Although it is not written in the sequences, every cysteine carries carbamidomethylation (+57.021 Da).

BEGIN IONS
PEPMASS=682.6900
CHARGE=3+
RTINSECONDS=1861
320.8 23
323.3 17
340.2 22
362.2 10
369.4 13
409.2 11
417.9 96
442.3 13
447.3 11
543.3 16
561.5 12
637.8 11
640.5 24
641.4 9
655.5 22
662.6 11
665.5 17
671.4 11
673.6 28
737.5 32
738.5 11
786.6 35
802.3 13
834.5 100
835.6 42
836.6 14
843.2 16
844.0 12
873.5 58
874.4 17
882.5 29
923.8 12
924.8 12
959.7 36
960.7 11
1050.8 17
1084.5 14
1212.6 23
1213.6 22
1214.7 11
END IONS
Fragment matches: 320.8 is y6++, 369.4 is y7++, 417.9 is y8++, 543.3 is y5, 640.5 is y6, 641.4 is y6 13C, 655.5 is b11++, 671.4 is y12-H2O++, 737.5 is y7, 738.5 is y7 13C, 802.3 is y14++, 834.5 is y8, 835.6 is y8 13C, 873.5 is b7, 874.4 is b7 13C, 959.7 is y17++, 1084.5 is b9, 1212.6 is b10
ID: KADEWGWPNKPPPPTGLR [99%]
Modified residues: none; Molecular formula: C95H140N26O25; Error: -0.1 ppm; Protein match: Large ribosomal subunit protein uL23m (Tb11.03.0260, Q387G3); Position in protein: 108-125; Neutral mass: 2045.048 Da

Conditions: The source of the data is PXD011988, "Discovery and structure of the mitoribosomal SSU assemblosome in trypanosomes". Material from Trypanosoma brucei brucei TREU927 was analysed. Conditions of this sample: strain: TREU927; material: affinity-purified mitoribosomal small subunit assembly intermediate. The proteins had been digested by trypsin. Run on LTQ Orbitrap Elite. Fragment masses are of low resolution, good to about 0.5 m/z.